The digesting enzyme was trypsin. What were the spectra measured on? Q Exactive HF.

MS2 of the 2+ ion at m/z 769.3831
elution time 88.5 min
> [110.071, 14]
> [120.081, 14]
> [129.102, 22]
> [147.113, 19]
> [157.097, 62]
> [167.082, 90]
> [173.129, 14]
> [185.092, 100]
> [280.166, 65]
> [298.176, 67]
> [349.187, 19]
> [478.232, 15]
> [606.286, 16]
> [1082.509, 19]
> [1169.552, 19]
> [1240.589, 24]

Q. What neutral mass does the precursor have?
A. That works out to 1536.752 Da: (m/z − 1.00728) × 2.

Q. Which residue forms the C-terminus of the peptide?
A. Residue: lysine (K).

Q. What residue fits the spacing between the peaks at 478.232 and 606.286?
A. Gap of 128.054 observed, consistent with residue mass 128.059 for glutamine (Q).

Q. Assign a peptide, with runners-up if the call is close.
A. PSLASSEFLQEAMK
Estimated probability: 99%

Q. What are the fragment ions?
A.
120.08,Imm-F
129.10,y1-H2O+
147.11,y1+
157.10,a2+
167.08,b2-H2O+
185.09,b2+
280.17,b3-H2O+
298.18,b3+
349.19,y3+
478.23,y4+
606.29,y5+
1082.51,y9+
1169.55,y10+
1240.59,y11+

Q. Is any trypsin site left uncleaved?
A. None.

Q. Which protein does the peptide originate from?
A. Alpha-glucoside ABC transporter substrate-binding protein (aglE, A0A4Y3QSK2, Microbacterium testaceum), residues 377 to 390.

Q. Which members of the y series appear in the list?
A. y1, y3, y4, y5, y9, y10 and y11.

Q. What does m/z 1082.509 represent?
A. The m/z 1082.509 peak is y9+, meaning the last 9 residues (SEFLQEAMK), charge 1+.